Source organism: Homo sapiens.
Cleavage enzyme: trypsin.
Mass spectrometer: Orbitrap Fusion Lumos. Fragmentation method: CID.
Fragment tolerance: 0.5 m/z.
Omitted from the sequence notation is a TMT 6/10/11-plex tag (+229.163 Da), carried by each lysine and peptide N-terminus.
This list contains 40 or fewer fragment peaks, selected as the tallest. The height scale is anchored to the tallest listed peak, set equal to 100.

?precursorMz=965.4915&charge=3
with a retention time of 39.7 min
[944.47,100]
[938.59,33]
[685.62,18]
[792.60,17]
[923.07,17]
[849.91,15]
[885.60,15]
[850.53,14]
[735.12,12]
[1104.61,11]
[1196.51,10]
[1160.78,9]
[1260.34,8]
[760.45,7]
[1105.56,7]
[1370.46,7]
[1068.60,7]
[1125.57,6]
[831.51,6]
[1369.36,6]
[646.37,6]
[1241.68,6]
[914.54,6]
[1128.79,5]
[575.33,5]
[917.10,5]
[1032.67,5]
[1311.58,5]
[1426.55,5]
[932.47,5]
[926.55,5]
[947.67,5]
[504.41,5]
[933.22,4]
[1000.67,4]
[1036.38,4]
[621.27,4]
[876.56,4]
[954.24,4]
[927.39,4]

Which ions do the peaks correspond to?
504.41: y2 +QK
575.33: y3 +A
646.37: y4 +A
760.45: y5 +N
831.51: y6 +A
1125.57: y8 +M[Oxidation]M[Oxidation]
1311.58: y10 +DA
1426.55: y11 +D
1104.61: b7
1241.68: b8 +H
621.27: b8 2+
685.62: b9 2+ +Q
735.12: b10 2+ +V
792.60: b11 2+ +D
849.91: b12 2+ +D
885.60: b13 2+ +A
1032.67: b15 2+ +M[Oxidation]M[Oxidation]
1160.78: b18 2+ +ANA
1260.34: b20 2+ +AQ
1196.51: y9 or b19 2+
1105.56: b7 13C

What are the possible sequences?
ILQEYVEHQVDDAM[Oxidation]M[Oxidation]ANAAQK
Est. probability: 0.99